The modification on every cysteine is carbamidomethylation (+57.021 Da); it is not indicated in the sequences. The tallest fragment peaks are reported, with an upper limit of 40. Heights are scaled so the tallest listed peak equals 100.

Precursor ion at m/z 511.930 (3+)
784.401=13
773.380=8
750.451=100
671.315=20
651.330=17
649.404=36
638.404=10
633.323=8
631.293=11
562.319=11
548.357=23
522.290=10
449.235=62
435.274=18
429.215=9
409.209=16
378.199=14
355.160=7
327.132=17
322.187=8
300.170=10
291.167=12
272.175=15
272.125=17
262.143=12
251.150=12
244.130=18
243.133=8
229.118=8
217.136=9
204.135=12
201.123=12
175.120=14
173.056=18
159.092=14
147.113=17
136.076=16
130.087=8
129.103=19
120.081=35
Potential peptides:
  WLEMAINNIASSGK | 0.99
Modifications: none | Formula: C67H108N18O21S | Calculated mass: 1532.7657 Da | Cleavages seen: 9 of 13 | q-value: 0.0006 | Taxon: Psylliodes chrysocephalus | Order not shown by the fragments: W1-L2, M4-A5, I6-N8
Annotated peaks:
784.401=13 unknown
773.380=8 y8-NH3
750.451=100 unknown
671.315=20 unknown
651.330=17 unknown
649.404=36 unknown
638.404=10 unknown
633.323=8 unknown
631.293=11 b5
562.319=11 y6
548.357=23 unknown
522.290=10 unknown
449.235=62 y5
435.274=18 unknown
429.215=9 b3
409.209=16 unknown
378.199=14 y4
355.160=7 unknown
327.132=17 unknown
322.187=8 unknown
300.170=10 b2
291.167=12 y3
272.175=15 a2
272.125=17 unknown
262.143=12 unknown
251.150=12 unknown
244.130=18 unknown
243.133=8 unknown
229.118=8 unknown
217.136=9 unknown
204.135=12 y2
201.123=12 unknown
175.120=14 unknown
173.056=18 unknown
159.092=14 W immonium
147.113=17 y1
136.076=16 unknown
130.087=8 y1-NH3
129.103=19 y1-H2O
120.081=35 unknown

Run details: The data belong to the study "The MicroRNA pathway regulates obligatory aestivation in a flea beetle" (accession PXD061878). Sample from Psylliodes chrysocephalus. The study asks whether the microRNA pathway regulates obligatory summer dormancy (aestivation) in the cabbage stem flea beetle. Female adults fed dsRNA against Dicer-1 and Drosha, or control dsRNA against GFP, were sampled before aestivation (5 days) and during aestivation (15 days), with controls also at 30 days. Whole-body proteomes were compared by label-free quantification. The proteins underwent trypsin digestion. The fragmentation method was HCD, and the measurements were made on Q Exactive.